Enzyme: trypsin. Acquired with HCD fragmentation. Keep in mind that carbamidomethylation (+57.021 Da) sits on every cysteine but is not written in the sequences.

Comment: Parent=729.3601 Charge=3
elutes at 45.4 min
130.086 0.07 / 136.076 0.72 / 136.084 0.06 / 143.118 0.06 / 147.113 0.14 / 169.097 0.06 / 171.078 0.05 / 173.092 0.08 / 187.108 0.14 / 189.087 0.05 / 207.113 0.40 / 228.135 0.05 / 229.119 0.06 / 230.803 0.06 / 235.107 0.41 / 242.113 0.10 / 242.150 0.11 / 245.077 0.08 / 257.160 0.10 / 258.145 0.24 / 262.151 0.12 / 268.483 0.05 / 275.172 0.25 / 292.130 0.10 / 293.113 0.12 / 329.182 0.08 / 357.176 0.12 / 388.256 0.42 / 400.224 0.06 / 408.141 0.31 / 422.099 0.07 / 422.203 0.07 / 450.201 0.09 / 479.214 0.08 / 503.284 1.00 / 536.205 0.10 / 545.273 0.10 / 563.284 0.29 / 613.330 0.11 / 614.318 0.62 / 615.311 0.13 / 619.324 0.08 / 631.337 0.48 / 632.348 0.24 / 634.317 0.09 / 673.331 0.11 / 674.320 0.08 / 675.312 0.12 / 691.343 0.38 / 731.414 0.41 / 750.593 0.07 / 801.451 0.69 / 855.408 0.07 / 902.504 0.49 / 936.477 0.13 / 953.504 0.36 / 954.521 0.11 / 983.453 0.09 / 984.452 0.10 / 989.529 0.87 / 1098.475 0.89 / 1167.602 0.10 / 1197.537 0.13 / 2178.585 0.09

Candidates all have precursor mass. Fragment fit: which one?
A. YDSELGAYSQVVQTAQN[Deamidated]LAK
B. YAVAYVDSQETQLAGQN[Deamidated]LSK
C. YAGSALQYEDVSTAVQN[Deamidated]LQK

Answer: C
Counting the matched b and y ions gives 1 for A, 2 for B and 16 for C.

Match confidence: 0.99
Fragment matches: 503.284 = y4, 1098.475 = b10, 989.529 = y9, 136.076 = Y immonium, 801.451 = y7, 614.318 = y5-NH3, 902.504 = y8, 631.337 = y5, 388.256 = y3, 235.107 = b2, 207.113 = a2, 691.343 = b7, 408.141 = YED internal, 563.284 = b6, 275.172 = y2, 258.145 = y2-NH3, 187.108 = VS internal, 147.113 = y1, 1197.537 = b11, 293.113 = YE internal, 357.176 = QN[Deamidated]L internal, 673.331 = b7-H2O, 242.150 = LQ internal, 257.160 = y2-H2O, 984.452 = b9 isotope, 292.130 = b3, 545.273 = b6-H2O, 983.453 = b9, 450.201 = b5, 329.182 = GSAL internal, 245.077 = ED internal, 674.320 = b7-NH3, 173.092 = TA internal, 422.203 = a5, 130.086 = y1-NH3, 229.119 = N[Deamidated]L internal, 169.097 = VS-H2O internal, 189.087 = ST internal, 171.078 = ST-H2O internal, 228.135 = VQ internal